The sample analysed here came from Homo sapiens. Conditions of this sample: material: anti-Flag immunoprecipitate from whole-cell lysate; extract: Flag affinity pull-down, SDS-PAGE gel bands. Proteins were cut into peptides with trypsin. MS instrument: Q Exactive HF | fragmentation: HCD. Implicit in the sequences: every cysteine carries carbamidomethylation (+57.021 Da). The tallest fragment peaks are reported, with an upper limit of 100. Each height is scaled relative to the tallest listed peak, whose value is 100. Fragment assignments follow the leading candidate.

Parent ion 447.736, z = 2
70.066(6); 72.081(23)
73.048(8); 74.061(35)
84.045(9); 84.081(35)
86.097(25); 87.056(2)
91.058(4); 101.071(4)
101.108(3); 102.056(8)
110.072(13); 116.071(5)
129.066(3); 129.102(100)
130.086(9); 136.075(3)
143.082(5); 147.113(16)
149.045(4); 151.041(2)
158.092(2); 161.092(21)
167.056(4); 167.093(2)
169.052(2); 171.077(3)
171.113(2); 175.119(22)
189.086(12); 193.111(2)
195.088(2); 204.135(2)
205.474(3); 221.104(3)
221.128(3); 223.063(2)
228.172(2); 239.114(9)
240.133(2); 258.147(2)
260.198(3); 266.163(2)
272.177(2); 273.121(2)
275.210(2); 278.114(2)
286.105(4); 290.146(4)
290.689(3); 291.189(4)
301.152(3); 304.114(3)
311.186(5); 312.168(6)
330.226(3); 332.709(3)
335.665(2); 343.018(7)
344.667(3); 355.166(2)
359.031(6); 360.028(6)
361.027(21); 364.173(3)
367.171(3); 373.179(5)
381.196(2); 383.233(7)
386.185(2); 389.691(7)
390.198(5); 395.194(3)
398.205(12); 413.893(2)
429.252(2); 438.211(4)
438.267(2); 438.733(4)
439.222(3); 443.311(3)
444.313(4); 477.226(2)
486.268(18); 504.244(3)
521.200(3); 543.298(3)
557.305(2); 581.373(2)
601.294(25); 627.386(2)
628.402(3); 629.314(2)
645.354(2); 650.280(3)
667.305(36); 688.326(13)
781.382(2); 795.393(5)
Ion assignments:
72.081  imm. V
84.045  imm. E-H2O
84.081  imm. K-NH3
87.056  imm. N
101.108  imm. K
102.056  imm. E
129.102  y1-H2O
130.086  y1-NH3
136.075  imm. Y
147.113  y1
228.172  b2
258.147  y2-H2O
389.691  y6-NH3 2+
390.198  y3
398.205  y6 2+
438.733  parent-H2O 2+
439.222  parent-NH3 2+
504.244  y4
650.280  y5-NH3
667.305  y5
795.393  y6
Assignment: VKYNNEK [98%]
Molecular formula: C39H63N11O13
Calculated mass: 893.4607 Da
Cleavages seen: 5 of 6
Species: Homo sapiens
Observed mass: 893.457 Da
Residues the ladder does not order: N5-E6